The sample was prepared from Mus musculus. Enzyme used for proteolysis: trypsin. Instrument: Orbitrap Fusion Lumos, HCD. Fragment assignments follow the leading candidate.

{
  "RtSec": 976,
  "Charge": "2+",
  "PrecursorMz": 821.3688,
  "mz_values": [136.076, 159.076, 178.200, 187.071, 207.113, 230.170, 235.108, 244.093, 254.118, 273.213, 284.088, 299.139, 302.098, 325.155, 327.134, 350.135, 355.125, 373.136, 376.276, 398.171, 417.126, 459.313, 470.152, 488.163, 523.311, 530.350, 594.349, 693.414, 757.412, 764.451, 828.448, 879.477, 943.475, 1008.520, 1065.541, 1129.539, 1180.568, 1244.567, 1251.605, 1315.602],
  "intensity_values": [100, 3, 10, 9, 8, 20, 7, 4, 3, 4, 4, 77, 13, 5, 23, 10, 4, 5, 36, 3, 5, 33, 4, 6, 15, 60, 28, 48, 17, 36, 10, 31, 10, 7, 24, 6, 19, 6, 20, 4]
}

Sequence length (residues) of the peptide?
Length: 12 residues.

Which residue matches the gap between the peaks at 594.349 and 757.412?
Delta = 163.063; match: tyrosine (Y) (residue mass 163.063).

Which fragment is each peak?
mz,ion
376.276,y1 +K[TMT6plex]
523.311,y2 +M[Oxidation]
594.349,y3 +A
757.412,y4 +Y
828.448,y5 +A
943.475,y6 +D
1129.539,y8 +GE
1244.567,y9 +D
1315.602,y10 +A
327.134,b2 +YY
398.171,b3 +A
459.313,y2-CH4SO
530.350,y3-CH4SO
693.414,y4-CH4SO
764.451,y5-CH4SO
879.477,y6-CH4SO
1008.520,y7-CH4SO
1065.541,y8-CH4SO
1180.568,y9-CH4SO
1251.605,y10-CH4SO
299.139,a2
159.076,int. AD-CO
187.071,int. AD
207.113,int. YA-CO
235.108,int. YA
244.093,int. ADG
284.088,int. DGE-H2O
302.098,int. DGE
350.135,int. YAD
373.136,int. ADGE
417.126,int. DGED
136.076,imm Y
230.170,intact tag

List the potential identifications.
#1 YYADGEDAYAM[Oxidation]K[TMT6plex]: 0.99

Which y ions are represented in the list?
y1, y2, y3, y4, y5, y6, y8, y9 and y10.